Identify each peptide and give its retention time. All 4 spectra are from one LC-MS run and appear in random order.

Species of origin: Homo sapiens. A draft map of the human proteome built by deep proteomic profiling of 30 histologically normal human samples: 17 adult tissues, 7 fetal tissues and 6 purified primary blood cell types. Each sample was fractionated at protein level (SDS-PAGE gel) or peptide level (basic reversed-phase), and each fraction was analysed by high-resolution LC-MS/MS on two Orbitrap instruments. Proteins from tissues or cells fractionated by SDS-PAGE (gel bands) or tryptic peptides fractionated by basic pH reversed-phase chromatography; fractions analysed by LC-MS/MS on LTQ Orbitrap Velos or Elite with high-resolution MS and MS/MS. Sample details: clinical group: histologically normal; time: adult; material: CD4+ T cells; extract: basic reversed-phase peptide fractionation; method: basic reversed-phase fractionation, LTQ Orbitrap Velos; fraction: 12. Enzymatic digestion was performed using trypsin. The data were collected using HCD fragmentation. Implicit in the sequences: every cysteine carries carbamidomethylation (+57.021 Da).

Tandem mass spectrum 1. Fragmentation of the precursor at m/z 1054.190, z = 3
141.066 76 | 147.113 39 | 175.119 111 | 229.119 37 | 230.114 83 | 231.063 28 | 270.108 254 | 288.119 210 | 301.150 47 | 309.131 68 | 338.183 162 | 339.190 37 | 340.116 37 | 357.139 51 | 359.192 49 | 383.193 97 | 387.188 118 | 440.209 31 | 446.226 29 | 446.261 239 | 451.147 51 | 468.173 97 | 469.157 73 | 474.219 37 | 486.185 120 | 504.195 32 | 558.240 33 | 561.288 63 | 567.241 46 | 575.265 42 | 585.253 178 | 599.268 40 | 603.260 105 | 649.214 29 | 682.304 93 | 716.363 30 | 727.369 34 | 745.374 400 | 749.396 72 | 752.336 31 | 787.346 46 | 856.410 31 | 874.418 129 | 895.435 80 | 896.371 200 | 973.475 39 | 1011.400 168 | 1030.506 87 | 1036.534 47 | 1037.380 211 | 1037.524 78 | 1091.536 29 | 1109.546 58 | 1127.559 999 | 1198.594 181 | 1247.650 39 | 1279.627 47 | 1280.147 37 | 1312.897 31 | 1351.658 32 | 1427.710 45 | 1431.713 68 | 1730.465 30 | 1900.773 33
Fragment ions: [(147.113, "y1 +K"), (446.261, "y4 +GLE"), (561.288, "y5 +N(deam)"), (745.374, "y7 +PS"), (874.418, "y8 +E"), (1030.506, "y10 +GV"), (1127.559, "y11 +P"), (1198.594, "y12 +A"), (1427.710, "y14 +TQ"), (288.119, "b3 +GTE"), (387.188, "b4 +V"), (474.219, "b5 +S"), (603.260, "b6 +E"), (787.346, "b8 +PS"), (1351.658, "b13"), (727.369, "y7-H2O"), (856.410, "y8-H2O"), (1109.546, "y11-H2O"), (141.066, "b2-H2O"), (270.108, "b3-H2O"), (585.253, "b6-H2O"), (682.304, "b7-H2O"), (359.192, "a4"), (446.226, "a5"), (575.265, "a6"), (229.119, "int(EV)"), (230.114, "int(TQ)"), (301.150, "int(TQA)"), (357.139, "int(PSN(deam)G)"), (383.193, "int(PEGV)"), (599.268, "int(PSN(deam)GLE)")]
Rank 1: GTEVSEPSPPVRDPEGVTQAPGVEPSN(deam)GLEK, confident
RT: 34.2 min

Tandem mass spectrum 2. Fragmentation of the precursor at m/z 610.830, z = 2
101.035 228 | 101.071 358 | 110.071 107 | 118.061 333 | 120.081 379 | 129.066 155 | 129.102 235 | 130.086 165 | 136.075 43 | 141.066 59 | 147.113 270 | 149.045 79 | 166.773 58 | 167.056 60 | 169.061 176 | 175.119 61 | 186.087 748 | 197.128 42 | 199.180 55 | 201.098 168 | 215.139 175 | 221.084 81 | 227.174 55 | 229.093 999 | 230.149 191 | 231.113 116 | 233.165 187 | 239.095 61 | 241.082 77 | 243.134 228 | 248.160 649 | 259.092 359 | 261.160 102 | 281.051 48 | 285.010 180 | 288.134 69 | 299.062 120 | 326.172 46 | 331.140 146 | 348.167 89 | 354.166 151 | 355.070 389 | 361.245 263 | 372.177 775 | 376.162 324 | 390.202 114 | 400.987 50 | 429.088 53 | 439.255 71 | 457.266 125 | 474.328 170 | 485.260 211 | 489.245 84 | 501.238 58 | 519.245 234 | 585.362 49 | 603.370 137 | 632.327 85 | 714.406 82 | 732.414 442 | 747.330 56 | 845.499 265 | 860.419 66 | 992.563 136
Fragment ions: [(147.113, "y1 +K"), (248.160, "y2 +T"), (361.245, "y3 +I"), (474.328, "y4 +L"), (603.370, "y5 +E"), (732.414, "y6 +E"), (845.499, "y7 +I"), (992.563, "y8 +F"), (101.035, "b1 +(carb)-G"), (229.093, "b2 +Q"), (376.162, "b3 +F"), (489.245, "b4 +I"), (747.330, "b6 +EE"), (860.419, "b7 +L"), (129.102, "y1-H2O"), (130.086, "y1-NH3"), (230.149, "y2-H2O"), (585.362, "y5-H2O"), (714.406, "y6-H2O"), (201.098, "a2"), (348.167, "a3"), (197.128, "int(IT-H2O)"), (199.180, "int(LI-CO)"), (215.139, "int(IT)"), (227.174, "int(LI)"), (233.165, "int(FI-CO)"), (241.082, "int(EE-H2O)"), (243.134, "int(IE)"), (259.092, "int(EE)"), (261.160, "int(FI)"), (354.166, "int(IEE-H2O)"), (372.177, "int(IEE)"), (390.202, "int(FIE)"), (457.266, "int(ELIT)"), (485.260, "int(IEEL)"), (519.245, "int(FIEE)"), (101.071, "Imm-Q"), (120.081, "Imm-F")]
Rank 1: (carb)-GQFIEELITK, confident
RT: 75.7 min

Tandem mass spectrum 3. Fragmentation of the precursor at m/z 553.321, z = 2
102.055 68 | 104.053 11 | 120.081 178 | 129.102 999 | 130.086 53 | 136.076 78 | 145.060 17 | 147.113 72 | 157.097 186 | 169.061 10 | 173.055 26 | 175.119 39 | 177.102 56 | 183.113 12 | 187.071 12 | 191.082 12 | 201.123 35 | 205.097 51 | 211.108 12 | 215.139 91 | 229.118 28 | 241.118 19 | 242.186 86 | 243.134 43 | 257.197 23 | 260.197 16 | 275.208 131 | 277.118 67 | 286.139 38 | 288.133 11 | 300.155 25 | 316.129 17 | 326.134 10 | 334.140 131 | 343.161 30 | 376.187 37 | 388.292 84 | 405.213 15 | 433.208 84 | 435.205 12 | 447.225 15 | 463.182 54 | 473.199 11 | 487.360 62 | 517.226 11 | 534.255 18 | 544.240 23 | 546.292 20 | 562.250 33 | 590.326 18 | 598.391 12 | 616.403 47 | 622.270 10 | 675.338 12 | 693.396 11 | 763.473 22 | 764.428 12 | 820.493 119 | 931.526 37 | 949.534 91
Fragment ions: [(147.113, "y1 +K"), (275.208, "y2 +K"), (388.292, "y3 +L"), (487.360, "y4 +V"), (616.403, "y5 +E"), (763.473, "y6 +F"), (820.493, "y7 +G"), (949.534, "y8 +E"), (157.097, "b1 +(carb)-I"), (286.139, "b2 +E"), (343.161, "b3 +G"), (130.086, "y1-NH3"), (257.197, "y2-H2O"), (598.391, "y5-H2O"), (931.526, "y8-H2O"), (129.102, "a1"), (169.061, "int(EG-H2O)"), (177.102, "int(GF-CO)"), (187.071, "int(EG)"), (201.123, "int(EV-CO)"), (205.097, "int(GF)"), (211.108, "int(EV-H2O)"), (229.118, "int(EV)"), (242.186, "int(LK)"), (277.118, "int(FE)"), (316.129, "int(EGF-H2O)"), (334.140, "int(EGF)"), (376.187, "int(FEV)"), (433.208, "int(GFEV)"), (463.182, "int(EGFE)"), (102.055, "Imm-E"), (120.081, "Imm-F")]
Rank 1: (carb)-IEGFEVLKK, confident
RT: 45.8 min

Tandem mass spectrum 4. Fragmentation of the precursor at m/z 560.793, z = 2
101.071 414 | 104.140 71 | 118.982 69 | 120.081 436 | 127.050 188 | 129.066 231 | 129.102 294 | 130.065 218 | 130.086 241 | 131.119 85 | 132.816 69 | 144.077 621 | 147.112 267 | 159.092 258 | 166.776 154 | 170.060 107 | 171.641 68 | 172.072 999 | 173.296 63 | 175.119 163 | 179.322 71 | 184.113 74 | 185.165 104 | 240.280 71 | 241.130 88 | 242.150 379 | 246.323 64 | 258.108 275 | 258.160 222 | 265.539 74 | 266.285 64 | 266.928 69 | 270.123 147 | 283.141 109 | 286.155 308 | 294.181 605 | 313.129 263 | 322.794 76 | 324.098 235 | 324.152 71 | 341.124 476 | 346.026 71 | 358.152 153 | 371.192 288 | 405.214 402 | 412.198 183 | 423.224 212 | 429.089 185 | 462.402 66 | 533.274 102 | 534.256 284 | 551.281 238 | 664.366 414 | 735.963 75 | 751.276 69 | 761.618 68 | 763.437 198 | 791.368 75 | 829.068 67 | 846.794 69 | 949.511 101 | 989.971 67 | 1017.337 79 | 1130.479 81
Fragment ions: [(147.112, "y1 +K"), (294.181, "y2 +F"), (423.224, "y3 +E"), (551.281, "y4 +Q"), (664.366, "y5 +I"), (763.437, "y6 +V"), (949.511, "y7 +W"), (172.072, "b1 +(carb)-Q"), (358.152, "b2 +W"), (129.102, "y1-H2O"), (130.086, "y1-NH3"), (405.214, "y3-H2O"), (533.274, "y4-H2O"), (534.256, "y4-NH3"), (341.124, "b2-NH3"), (144.077, "a1"), (242.150, "int(IQ)"), (258.108, "int(QE)"), (258.160, "int(WV-CO)"), (286.155, "int(WV)"), (371.192, "int(IQE)"), (101.071, "Imm-Q"), (120.081, "Imm-F"), (159.092, "Imm-W")]
Rank 1: (carb)-QWVIQEFK, confident
RT: 62.5 min